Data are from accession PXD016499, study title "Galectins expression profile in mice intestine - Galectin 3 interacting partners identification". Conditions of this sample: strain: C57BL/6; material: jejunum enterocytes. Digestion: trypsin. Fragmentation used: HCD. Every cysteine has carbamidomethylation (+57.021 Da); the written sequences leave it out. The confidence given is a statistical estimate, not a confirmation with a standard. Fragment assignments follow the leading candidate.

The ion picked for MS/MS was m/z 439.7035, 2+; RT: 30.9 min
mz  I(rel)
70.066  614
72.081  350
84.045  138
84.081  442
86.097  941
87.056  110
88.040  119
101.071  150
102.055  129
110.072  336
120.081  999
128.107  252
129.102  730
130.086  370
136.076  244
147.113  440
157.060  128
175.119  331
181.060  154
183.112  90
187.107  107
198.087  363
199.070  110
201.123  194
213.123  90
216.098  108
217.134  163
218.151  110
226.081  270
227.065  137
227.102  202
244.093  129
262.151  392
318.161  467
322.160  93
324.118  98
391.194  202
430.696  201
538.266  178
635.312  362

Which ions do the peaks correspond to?
70.066: imm(P)
84.045: imm(E-H2O)
88.040: imm(D)
101.071: a1
102.055: imm(E)
120.081: imm(F)
175.119: y1
216.098: a2
226.081: b2-H2O
227.065: b2-NH3
244.093: b2
262.151: y2
318.161: y5²⁺
324.118: b3-NH3
391.194: y3
430.696: p-H2O²⁺
538.266: y4
635.312: y5

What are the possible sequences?
QDPFESR
Probability: 0.99
Could also be: none

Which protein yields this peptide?
Oxysterol-binding protein-related protein 11 (Osbpl11, Q8CI95), residues 674 to 680.

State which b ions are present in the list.
b2.

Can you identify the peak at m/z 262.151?
Identity of m/z 262.151: y2 - the last 2 residues (SR), charge 1+.